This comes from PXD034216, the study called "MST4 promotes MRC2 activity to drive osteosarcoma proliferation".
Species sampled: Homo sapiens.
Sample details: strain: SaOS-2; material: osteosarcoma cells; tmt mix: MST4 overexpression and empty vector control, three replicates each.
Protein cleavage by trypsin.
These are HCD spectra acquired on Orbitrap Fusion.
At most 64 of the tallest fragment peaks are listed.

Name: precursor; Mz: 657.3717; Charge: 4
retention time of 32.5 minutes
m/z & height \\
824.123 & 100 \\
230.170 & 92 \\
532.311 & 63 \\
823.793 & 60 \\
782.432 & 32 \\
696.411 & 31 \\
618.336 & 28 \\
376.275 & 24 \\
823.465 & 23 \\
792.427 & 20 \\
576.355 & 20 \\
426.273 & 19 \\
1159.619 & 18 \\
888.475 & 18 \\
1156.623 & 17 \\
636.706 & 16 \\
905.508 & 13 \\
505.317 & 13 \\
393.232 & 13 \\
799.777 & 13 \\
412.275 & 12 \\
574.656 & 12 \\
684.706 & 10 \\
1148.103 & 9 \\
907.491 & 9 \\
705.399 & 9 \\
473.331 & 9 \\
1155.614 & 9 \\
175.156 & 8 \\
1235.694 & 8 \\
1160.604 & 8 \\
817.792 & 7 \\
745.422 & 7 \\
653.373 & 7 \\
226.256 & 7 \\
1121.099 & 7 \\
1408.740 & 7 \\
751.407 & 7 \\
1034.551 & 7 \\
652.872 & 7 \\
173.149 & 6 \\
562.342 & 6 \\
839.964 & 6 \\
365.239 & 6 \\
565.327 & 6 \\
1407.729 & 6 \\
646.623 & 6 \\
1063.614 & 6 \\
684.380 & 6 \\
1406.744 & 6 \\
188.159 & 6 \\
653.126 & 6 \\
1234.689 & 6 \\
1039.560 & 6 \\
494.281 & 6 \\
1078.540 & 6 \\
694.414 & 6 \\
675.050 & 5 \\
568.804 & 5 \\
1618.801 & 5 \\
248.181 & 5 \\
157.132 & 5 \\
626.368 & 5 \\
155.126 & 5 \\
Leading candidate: [+229.1629]-YTK[+229.1629]PN[+0.9840]GDK[+229.1629]ELSEAEK[+229.1629] [high]
Mods: a TMT 6/10/11-plex tag on the N-terminus, a TMT 6/10/11-plex tag on K3, deamidation on N5, a TMT 6/10/11-plex tag on K8 and a TMT 6/10/11-plex tag on K15
Chemical formula: C105[13C]16H196N22[15N]4O37
Mass error: -3.6 ppm
Intensity explained: 50%
Bonds covered: 12 of 14
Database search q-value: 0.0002
From protein: Protein O-GlcNAcase (OGA, O60502)
Observed mass: 2625.458 Da
Residues the ladder does not order: P4-N5, G6-D7
Matched peaks: y1 at 376.275 | y2 at 505.317 | y3 at 576.355 | y4 at 705.399 | y5 at 792.427 | y6 at 905.508 | y7 at 1034.551 | y8^2+ at 696.411 | y10^2+ at 782.432 | y12^2+ at 888.475 | y14^3+ at 745.422 | b1 at 393.232 | b2 at 494.281 | b3^2+ at 426.273 | b5 at 1063.614 | b5^2+ at 532.311 | b7^2+ at 618.336 | b9^3+ at 574.656 | b12^3+ at 684.380 | a1 at 365.239 | precursor-H2O^4+ at 652.872 | whole tag at 230.170 | precursor-H2O^4+ M+1 at 653.126 | precursor-H2O^4+ M+2 at 653.373